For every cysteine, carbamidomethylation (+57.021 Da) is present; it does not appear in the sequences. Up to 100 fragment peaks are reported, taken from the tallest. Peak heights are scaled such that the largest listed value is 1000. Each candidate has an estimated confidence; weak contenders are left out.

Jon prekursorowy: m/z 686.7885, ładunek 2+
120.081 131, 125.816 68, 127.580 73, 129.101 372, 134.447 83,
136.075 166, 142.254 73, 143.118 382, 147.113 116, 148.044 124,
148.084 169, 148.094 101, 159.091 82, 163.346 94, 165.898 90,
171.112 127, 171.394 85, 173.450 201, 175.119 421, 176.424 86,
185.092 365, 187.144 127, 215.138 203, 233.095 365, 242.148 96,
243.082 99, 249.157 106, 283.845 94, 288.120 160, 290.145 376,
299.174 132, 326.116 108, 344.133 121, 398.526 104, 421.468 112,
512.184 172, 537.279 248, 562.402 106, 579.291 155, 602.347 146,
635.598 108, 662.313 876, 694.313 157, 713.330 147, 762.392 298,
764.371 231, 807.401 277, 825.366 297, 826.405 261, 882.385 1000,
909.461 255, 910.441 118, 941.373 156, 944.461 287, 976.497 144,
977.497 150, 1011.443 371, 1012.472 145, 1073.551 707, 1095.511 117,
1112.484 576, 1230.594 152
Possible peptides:
- EMTEGYGSLDDR, 0.99
PTMs: none
Elemental formula: C55H85N15O24S
Precursor error: +0.9 ppm
Cleavages seen: 7 of 11
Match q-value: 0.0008
Source protein: Protein timeless homolog (TIMELESS, Q9UNS1)
Protein's organism: Homo sapiens
Explained peaks: 882.39 y8; 662.31 y6; 1112.48 y10; 175.12 y1; 290.15 y2; 1011.44 y9; 233.10 a2; 825.37 y7; 136.08 immonium Y; 288.12 int. TEG; 344.13 b3-H2O; 243.08 b2-H2O

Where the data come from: This one is from Homo sapiens. Protein digestion was performed with trypsin. Precursors were fragmented using HCD; instrument: Orbitrap Fusion.